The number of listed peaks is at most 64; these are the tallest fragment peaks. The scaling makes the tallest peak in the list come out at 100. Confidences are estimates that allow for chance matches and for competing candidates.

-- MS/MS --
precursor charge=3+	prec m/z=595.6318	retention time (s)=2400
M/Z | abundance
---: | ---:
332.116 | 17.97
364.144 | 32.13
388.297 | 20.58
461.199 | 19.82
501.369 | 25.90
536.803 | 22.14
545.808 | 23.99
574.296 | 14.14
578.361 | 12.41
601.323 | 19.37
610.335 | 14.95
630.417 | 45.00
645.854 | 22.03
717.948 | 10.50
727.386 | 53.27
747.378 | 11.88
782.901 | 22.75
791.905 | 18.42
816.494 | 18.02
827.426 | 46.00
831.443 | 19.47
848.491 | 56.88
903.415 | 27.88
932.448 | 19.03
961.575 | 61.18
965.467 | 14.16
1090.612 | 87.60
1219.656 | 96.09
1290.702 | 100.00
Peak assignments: 388.30 y3 | 501.37 y4 | 630.42 y5 | 848.49 y6 | 961.58 y7 | 1090.61 y8 | 545.81 y8 2+ | 1219.66 y9 | 610.34 y9 2+ | 1290.70 y10 | 645.85 y10 2+ | 727.39 y11 2+ | 791.91 y12 2+ | 827.43 y13 2+ | 536.80 y8-H2O 2+ | 601.32 y9-H2O 2+ | 782.90 y12-H2O 2+
Suggested sequence: MAEYAEELW[+31.9898]ELLKK [good, 90%]
Elemental formula: C81H125N17O26S | Error: +1.9 ppm | Explained intensity: 77% | Observed mass: 1783.874 Da

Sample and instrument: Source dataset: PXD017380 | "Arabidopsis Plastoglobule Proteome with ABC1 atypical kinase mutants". The sample analysed here came from Arabidopsis thaliana. Experimental condition: strain: Col-0; time: 2.5 weeks growth; medium: soil, 16 hour photoperiod. Peptides were generated by digestion with trypsin. Acquisition was done on Q Exactive.